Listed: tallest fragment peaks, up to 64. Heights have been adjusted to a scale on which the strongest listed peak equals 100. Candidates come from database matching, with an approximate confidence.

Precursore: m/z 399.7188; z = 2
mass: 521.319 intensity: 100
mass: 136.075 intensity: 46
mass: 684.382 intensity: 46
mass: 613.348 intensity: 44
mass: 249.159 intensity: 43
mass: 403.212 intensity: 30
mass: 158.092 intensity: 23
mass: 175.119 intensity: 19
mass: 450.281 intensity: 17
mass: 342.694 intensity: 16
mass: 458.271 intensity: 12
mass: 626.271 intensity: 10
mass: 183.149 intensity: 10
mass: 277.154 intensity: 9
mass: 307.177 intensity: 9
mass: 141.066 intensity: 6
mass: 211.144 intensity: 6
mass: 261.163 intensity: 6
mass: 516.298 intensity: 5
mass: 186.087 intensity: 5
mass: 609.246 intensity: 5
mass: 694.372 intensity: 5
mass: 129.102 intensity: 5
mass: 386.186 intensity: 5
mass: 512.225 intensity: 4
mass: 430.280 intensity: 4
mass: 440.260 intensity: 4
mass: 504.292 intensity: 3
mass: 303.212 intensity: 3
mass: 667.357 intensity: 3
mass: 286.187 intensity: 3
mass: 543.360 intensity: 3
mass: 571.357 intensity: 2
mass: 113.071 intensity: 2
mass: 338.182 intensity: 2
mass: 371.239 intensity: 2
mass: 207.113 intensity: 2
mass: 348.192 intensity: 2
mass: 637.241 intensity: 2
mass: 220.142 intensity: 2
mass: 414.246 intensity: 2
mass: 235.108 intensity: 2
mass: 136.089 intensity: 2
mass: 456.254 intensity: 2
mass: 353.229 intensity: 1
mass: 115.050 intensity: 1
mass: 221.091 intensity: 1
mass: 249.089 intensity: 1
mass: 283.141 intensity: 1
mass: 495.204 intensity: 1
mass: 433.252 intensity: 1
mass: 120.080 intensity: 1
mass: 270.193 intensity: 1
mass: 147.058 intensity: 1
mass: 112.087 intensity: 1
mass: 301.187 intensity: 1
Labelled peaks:
- 112.087: immonium R-17
- 158.092: a2
- 175.119: y1
- 186.087: b2
- 283.141: b3
- 307.177: y5^2
- 342.694: y6^2
- 386.186: y3-17
- 403.212: y3
- 516.298: y4
- 613.348: y5
- 667.357: y6-17
- 684.382: y6
Top hit: NAPLPMR
Assignment confidence: almost certain, 99%
Competing matches: -
PTMs: none; Molecular formula: C34H59N11O9S; Bonds covered: 5 of 6; Protein: Transcription termination/antitermination protein NusG (nusG, B2UQY7); Protein positions: 106-112; Stretches of unproven order: P5-M6

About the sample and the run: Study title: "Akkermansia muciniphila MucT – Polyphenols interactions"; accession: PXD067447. Organism of origin: Akkermansia muciniphila ATCC BAA-835. Experimental condition: strain: MucT (ATCC BAA-835); material: cells; medium: basal medium; treatment: vehicle control; time: 21 h. The digesting enzyme was trypsin. The measurements used Orbitrap Exploris 480 as the mass spectrometer and HCD for fragmentation.